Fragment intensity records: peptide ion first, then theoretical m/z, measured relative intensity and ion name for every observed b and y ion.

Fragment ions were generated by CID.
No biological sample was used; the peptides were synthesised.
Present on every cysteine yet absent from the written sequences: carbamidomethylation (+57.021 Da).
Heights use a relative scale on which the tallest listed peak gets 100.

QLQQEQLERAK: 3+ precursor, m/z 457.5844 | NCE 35
(187.629,5%) [y3++]
(242.150,4%) [b2]
(252.150,2%) [y4++]
(308.692,8%) [y5++]
(370.208,3%) [b3]
(372.722,20%) [y6++]
(374.251,2%) [y3]
(437.243,52%) [y7++]
(498.267,1%) [b4]
(501.272,100%) [y8++]
(503.294,11%) [y4]
(565.302,54%) [y9++]
(577.302,1%) [b9++]
(612.820,6%) [b10++]
(616.378,9%) [y5]
(621.844,4%) [y10++]
(627.310,2%) [b5]
(744.436,2%) [y6]

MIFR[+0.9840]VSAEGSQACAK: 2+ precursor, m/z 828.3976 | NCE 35
(245.132,2%) [b2]
(378.181,13%) [y3]
(392.200,4%) [b3]
(403.715,2%) [b7++]
(449.218,20%) [y4]
(549.285,8%) [b4]
(577.276,11%) [y5]
(632.801,7%) [y12++]
(648.354,19%) [b5]
(664.308,15%) [y6]
(706.335,27%) [y13++]
(721.330,65%) [y7]
(735.386,5%) [b6]
(762.877,4%) [y14++]
(806.423,62%) [b7]
(850.372,39%) [y8]
(921.409,26%) [y9]
(935.466,20%) [b8]
(992.487,8%) [b9]
(1008.441,100%) [y10]
(1079.519,5%) [b10]
(1107.510,36%) [y11]
(1207.578,10%) [b11]
(1264.595,4%) [y12]
(1278.615,13%) [b12]
(1411.663,3%) [y13]
(1438.645,8%) [b13]
(1509.682,7%) [b14]

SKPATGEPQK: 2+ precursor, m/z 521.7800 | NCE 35
(216.134,22%) [b2]
(372.224,7%) [y3]
(414.217,31%) [y8++]
(478.264,2%) [y9++]
(485.272,2%) [b5]
(501.267,2%) [y4]
(558.288,4%) [y5]
(659.336,5%) [y6]
(671.336,4%) [b7]
(730.373,3%) [y7]
(827.426,100%) [y8]
(896.447,2%) [b9]

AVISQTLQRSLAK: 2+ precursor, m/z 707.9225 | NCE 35
(218.150,12%) [y2]
(284.197,8%) [b3]
(331.234,6%) [y3]
(371.229,7%) [b4]
(418.266,14%) [y4]
(458.782,3%) [y8++]
(499.287,19%) [b5]
(522.812,9%) [y9++]
(542.809,8%) [b10++]
(566.328,33%) [y10++]
(574.367,36%) [y5]
(599.351,3%) [b11++]
(600.335,12%) [b6]
(622.870,100%) [y11++]
(634.870,5%) [b12++]
(672.404,14%) [y12++]
(702.426,4%) [y6]
(713.419,4%) [b7]
(815.510,28%) [y7]
(841.478,5%) [b8]
(916.557,46%) [y8]
(997.579,18%) [b9]
(1044.616,17%) [y9]
(1084.611,20%) [b10]
(1131.648,38%) [y10]
(1197.695,63%) [b11]
(1244.732,8%) [y11]
(1268.732,60%) [b12]

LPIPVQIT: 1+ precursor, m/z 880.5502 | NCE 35
(324.228,4%) [b3]
(361.208,4%) [y3]
(421.281,3%) [b4]
(520.349,10%) [b5]
(557.329,100%) [y5]
(648.408,32%) [b6]
(670.413,11%) [y6]
(761.492,62%) [b7]
(767.466,8%) [y7]

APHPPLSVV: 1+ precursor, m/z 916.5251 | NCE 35
(514.324,16%) [y5]
(611.376,96%) [y6]
(613.346,5%) [b6]
(700.378,4%) [b7]
(748.435,100%) [y7]
(799.446,12%) [b8]
(845.488,1%) [y8]

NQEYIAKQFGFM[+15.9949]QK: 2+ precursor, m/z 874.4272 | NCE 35
(275.171,4%) [y2]
(372.151,30%) [b3]
(422.207,19%) [y3]
(424.219,3%) [b7++]
(488.248,4%) [b8++]
(515.263,10%) [y8++]
(535.215,44%) [b4]
(550.781,3%) [y9++]
(569.275,15%) [y4]
(590.293,4%) [b10++]
(626.297,42%) [y5]
(648.299,27%) [b5]
(663.828,4%) [b11++]
(688.855,38%) [y11++]
(719.336,29%) [b6]
(737.345,5%) [b12++]
(753.376,43%) [y12++]
(773.365,54%) [y6]
(801.375,7%) [b13++]
(817.406,12%) [y13++]
(847.431,26%) [b7]
(901.424,36%) [y7]
(975.489,35%) [b8]
(1029.519,50%) [y8]
(1100.556,100%) [y9]
(1122.558,32%) [b9]
(1179.579,14%) [b10]
(1213.640,43%) [y10]
(1326.648,19%) [b11]
(1376.703,36%) [y11]
(1473.683,7%) [b12]
(1505.746,12%) [y12]

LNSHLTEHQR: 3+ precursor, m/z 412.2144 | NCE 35
(175.119,3%) [y1]
(220.622,4%) [y3++]
(228.134,7%) [b2]
(303.178,4%) [y2]
(315.166,1%) [b3]
(333.682,15%) [b6++]
(335.667,6%) [y5++]
(392.209,10%) [y6++]
(398.203,4%) [b7++]
(440.236,6%) [y3]
(452.225,4%) [b4]
(460.738,18%) [y7++]
(466.733,7%) [b8++]
(504.254,100%) [y8++]
(530.762,1%) [b9++]
(561.276,37%) [y9++]
(569.279,4%) [y4]
(670.327,3%) [y5]

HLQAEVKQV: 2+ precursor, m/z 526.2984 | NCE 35
(246.145,20%) [y2]
(251.150,42%) [b2]
(374.240,14%) [y3]
(379.209,6%) [b3]
(403.730,4%) [b7++]
(450.246,13%) [b4]
(457.769,4%) [y8++]
(467.759,59%) [b8++]
(473.308,26%) [y4]
(579.289,32%) [b5]
(602.351,4%) [y5]
(673.388,13%) [y6]
(678.357,65%) [b6]
(801.446,31%) [y7]
(806.452,100%) [b7]
(914.531,8%) [y8]

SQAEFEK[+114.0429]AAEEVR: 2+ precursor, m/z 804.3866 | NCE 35
(274.187,18%) [y2]
(287.135,10%) [b3]
(403.230,37%) [y3]
(416.178,10%) [b4]
(458.746,5%) [y7++]
(523.267,2%) [y8++]
(532.273,53%) [y4]
(538.754,2%) [b9++]
(563.246,9%) [b5]
(596.801,15%) [y9++]
(603.310,74%) [y5]
(661.323,15%) [y10++]
(674.347,100%) [y6]
(692.289,14%) [b6]
(696.841,81%) [y11++]
(717.331,3%) [b12++]
(760.871,6%) [y12++]
(916.485,66%) [y7]
(934.427,27%) [b7]
(1005.464,26%) [b8]
(1045.527,54%) [y8]
(1076.501,30%) [b9]
(1192.596,66%) [y9]
(1205.543,28%) [b10]
(1321.638,24%) [y10]
(1334.586,11%) [b11]
(1392.675,22%) [y11]
(1433.654,22%) [b12]

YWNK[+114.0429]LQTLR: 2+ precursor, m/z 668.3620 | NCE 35
(288.203,11%) [y2]
(350.150,33%) [b2]
(353.669,2%) [b4++]
(389.251,47%) [y3]
(436.769,5%) [y6++]
(464.193,8%) [b3]
(474.240,1%) [b6++]
(493.791,33%) [y7++]
(517.309,64%) [y4]
(581.306,3%) [b8++]
(586.830,31%) [y8++]
(630.393,88%) [y5]
(706.331,30%) [b4]
(819.415,35%) [b5]
(872.531,37%) [y6]
(947.473,28%) [b6]
(986.574,100%) [y7]
(1048.521,8%) [b7]
(1161.605,17%) [b8]

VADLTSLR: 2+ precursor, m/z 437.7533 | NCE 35
(171.113,29%) [b2]
(175.119,5%) [y1]
(286.140,20%) [b3]
(288.203,6%) [y2]
(352.701,3%) [y6++]
(375.235,27%) [y3]
(388.219,1%) [y7++]
(399.224,24%) [b4]
(476.283,58%) [y4]
(500.271,10%) [b5]
(587.304,2%) [b6]
(589.367,18%) [y5]
(700.388,2%) [b7]
(704.394,100%) [y6]
(775.431,13%) [y7]

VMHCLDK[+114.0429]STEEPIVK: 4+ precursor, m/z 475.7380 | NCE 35
(147.113,3%) [y1]
(184.591,2%) [b3++]
(228.663,39%) [y4++]
(231.116,2%) [b2]
(246.181,8%) [y2]
(321.149,2%) [b5++]
(357.705,2%) [y6++]
(359.265,6%) [y3]
(362.500,2%) [b8+++]
(368.175,4%) [b3]
(378.662,14%) [b6++]
(382.212,2%) [y9+++]
(396.183,5%) [b9+++]
(408.229,3%) [y7++]
(420.554,2%) [y10+++]
(439.197,25%) [b10+++]
(451.745,4%) [y8++]
(456.318,100%) [y4]
(458.249,13%) [y11+++]
(499.731,10%) [b7++]
(511.592,5%) [y12+++]
(514.562,7%) [b12+++]
(528.206,4%) [b4]
(543.247,8%) [b8++]
(552.257,2%) [b13+++]
(557.279,17%) [y13+++]
(572.814,7%) [y9++]
(585.361,22%) [y5]
(593.771,5%) [b9++]
(600.959,69%) [y14+++]
(630.328,12%) [y10++]
(641.290,8%) [b5]
(658.292,29%) [b10++]
(686.870,1%) [y11++]
(714.403,13%) [y6]
(722.813,30%) [b11++]
(756.317,4%) [b6]
(771.340,2%) [b12++]
(815.451,2%) [y7]
(827.882,5%) [b13++]

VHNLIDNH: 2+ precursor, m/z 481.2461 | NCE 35
(156.077,6%) [y1]
(237.135,71%) [b2]
(270.120,23%) [y2]
(351.178,17%) [b3]
(385.147,15%) [y3]
(431.712,65%) [y7++]
(464.262,25%) [b4]
(498.231,17%) [y4]
(577.346,12%) [b5]
(611.315,19%) [y5]
(692.373,28%) [b6]
(725.358,100%) [y6]
(806.416,8%) [b7]